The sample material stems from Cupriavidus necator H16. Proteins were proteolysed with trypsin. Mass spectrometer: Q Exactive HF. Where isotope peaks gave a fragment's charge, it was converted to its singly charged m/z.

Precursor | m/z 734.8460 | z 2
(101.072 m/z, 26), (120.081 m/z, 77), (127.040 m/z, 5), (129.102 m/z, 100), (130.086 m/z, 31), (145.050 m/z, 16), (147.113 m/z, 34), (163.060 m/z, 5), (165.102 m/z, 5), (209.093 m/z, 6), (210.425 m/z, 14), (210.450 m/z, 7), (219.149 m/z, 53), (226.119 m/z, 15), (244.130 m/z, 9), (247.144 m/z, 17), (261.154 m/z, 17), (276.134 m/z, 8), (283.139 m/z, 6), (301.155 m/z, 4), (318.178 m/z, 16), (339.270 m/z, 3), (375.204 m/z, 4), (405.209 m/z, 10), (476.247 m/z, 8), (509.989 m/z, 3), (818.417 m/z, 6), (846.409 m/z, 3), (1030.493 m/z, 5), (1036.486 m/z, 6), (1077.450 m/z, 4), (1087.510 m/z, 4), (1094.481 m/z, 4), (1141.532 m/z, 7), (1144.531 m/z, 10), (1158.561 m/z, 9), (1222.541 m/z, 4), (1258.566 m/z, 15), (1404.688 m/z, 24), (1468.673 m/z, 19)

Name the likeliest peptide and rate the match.
1. VFQGEREM(ox)ASGNK [confident, 99%]

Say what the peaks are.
[(101.072, "imm(Q)"), (120.081, "imm(F)"), (129.102, "y1-H2O"), (130.086, "y1-NH3"), (147.113, "y1"), (219.149, "a2"), (244.130, "y2-NH3"), (247.144, "b2"), (261.154, "y2"), (276.134, "FQ internal"), (301.155, "y3-NH3"), (318.178, "y3"), (375.204, "b3"), (405.209, "y4"), (476.247, "y5"), (818.417, "a7"), (846.409, "b7"), (1030.493, "y10-CH4SO"), (1077.450, "y10-NH3"), (1087.510, "b10-CH4SO"), (1094.481, "y10"), (1144.531, "b11-CH4SO"), (1222.541, "y11")]

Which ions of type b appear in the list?
b2, b3 and b7.

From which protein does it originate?
Chaperone protein DnaK (dnaK, Q0K757), residues 441 to 453.